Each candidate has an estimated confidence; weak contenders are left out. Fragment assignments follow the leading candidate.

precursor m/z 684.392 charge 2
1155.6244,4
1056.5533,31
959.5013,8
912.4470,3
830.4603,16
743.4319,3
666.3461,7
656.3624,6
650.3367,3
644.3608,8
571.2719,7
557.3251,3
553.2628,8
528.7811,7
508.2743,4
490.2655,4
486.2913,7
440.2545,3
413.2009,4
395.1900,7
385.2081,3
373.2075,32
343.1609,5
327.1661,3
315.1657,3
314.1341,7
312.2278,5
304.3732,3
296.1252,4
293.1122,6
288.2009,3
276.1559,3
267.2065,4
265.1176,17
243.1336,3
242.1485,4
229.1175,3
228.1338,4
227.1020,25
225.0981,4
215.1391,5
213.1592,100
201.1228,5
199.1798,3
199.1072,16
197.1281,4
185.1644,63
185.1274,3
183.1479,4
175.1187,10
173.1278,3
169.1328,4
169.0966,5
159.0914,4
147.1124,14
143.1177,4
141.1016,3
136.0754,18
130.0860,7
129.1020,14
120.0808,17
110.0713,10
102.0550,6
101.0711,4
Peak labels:
147.1124	y_1 +K
276.1559	y_2 +E
373.2075	y_3 +P
486.2913	y_4 +L
557.3251	y_5 +A
644.3608	y_6 +S
743.4319	y_7 +V
830.4603	y_8 +S
959.5013	y_9 +E
1056.5533	y_10 +P
528.7811	y_10(2+)
1155.6244	y_11 +V
213.1592	b_2 +LV
312.2278	b_3 +V
129.1020	y_1-H2O
130.0860	y_1-NH3
185.1644	a_2
169.1328	int VP-CO
185.1274	int AL
197.1281	int VP
199.1072	int PE-CO
227.1020	int PE
296.1252	int PES-H2O
314.1341	int PES
413.2009	int VPES
571.2719	int PESVSA
102.0550	imm. E
Candidate: LVVPESVSALPEK
Posterior probability: 0.99
Modifications: none
Calculated monoisotopic mass: 1366.7708 Da
Backbone bonds with an ion: 11 of 12
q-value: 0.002
Precursor neutral mass: 1366.769 Da
Stretches of unproven order: L1-V2

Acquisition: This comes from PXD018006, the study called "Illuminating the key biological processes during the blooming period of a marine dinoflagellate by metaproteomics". Sample source (organism): Prorocentrum donghaiense. Experimental condition: material: cells (field phytoplankton); setting: coastal sea, dinoflagellate bloom area; extract: tryptic peptides, high-pH reversed-phase fraction. The proteins were cleaved with trypsin. Data were collected with HCD fragmentation on Q Exactive HF.